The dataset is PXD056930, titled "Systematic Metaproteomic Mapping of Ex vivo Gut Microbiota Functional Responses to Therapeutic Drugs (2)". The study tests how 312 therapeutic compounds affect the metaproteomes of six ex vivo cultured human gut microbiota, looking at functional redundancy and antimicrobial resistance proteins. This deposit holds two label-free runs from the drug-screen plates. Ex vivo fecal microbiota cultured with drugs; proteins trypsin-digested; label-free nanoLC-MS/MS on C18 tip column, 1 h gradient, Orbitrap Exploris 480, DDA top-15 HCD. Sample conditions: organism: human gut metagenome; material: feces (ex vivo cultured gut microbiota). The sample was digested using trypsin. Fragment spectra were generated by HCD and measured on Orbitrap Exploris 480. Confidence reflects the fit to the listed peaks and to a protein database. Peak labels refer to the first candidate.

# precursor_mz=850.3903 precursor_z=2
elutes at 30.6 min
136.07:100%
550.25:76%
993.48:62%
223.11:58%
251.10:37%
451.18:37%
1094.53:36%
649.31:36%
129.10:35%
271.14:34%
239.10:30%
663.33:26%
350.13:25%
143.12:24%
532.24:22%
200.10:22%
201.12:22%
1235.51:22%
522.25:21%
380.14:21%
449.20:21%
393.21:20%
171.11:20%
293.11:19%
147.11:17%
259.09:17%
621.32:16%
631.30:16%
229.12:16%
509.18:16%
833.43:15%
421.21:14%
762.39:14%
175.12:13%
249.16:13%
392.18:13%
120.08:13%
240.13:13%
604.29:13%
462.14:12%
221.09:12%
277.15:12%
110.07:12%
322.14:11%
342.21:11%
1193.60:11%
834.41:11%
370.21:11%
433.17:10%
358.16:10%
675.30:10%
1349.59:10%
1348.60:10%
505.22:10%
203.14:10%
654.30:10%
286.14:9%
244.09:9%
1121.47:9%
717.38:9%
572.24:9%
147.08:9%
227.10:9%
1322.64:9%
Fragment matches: immonium Y (136.07); y2 (239.10); a2 (143.12); b11 (1235.51); b2 (171.11); y2-H2O (221.09); b12 iso1 (1349.59); b12 (1348.60); b3 (286.14); b10 (1121.47)
Possible identities:
- GLDEYKDENGNIIYG | 0.90
Modifications: none; Calculated mass: 1698.7737 Da; Error: -4.5 ppm; Matched intensity: 19%; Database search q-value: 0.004